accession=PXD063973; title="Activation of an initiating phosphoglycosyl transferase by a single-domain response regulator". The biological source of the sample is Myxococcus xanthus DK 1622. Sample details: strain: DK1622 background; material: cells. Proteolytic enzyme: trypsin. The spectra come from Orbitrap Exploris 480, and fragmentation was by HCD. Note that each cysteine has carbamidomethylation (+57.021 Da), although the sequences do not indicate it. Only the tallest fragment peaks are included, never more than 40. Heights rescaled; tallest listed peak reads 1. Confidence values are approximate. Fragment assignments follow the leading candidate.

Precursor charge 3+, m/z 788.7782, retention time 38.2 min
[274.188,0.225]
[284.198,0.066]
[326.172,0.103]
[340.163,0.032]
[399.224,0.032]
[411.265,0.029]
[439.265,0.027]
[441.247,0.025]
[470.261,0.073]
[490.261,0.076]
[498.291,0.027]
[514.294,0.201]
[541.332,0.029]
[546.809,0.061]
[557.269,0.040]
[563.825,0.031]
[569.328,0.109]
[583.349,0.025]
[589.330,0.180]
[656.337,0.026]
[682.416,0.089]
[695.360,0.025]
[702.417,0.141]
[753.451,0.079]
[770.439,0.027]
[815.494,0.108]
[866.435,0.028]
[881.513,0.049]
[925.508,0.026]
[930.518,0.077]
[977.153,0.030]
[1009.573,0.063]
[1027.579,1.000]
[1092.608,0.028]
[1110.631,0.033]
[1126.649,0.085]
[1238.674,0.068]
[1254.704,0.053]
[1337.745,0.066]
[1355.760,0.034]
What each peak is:
| m/z | ion |
|---|---|
| 1027.579 | y9 |
| 274.188 | y2 |
| 514.294 | y9++ |
| 589.330 | y5 |
| 702.417 | y6 |
| 569.328 | b6 |
| 815.494 | y7 |
| 326.172 | int. PDL |
| 682.416 | b7 |
| 1126.649 | y10 |
| 753.451 | b8 |
| 930.518 | y8 |
| 490.261 | y4 |
| 1238.674 | b12 |
| 284.198 | b3 |
| 1337.745 | b13 |
| 1009.573 | b10 |
| 1254.704 | y11 |
| 881.513 | b9 |
| 1355.760 | y12 |
| 1110.631 | b11 |
| 399.224 | b4 |
| 563.825 | y10++ |
| 541.332 | a6 |
| 1092.608 | b11-H2O |
| 441.247 | int. LAQQ |
Top hit: ALVDGLLAQQTQVPDLIVTDVR
Certainty: 99%
PTMs: none; Share of listed intensity explained: 86%; Bond coverage: 16 of 21; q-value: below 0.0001; Protein: Response regulator (MXAN_0935, Q1DDS7); Organism: Myxococcus xanthus; Precursor neutral mass: 2363.313 Da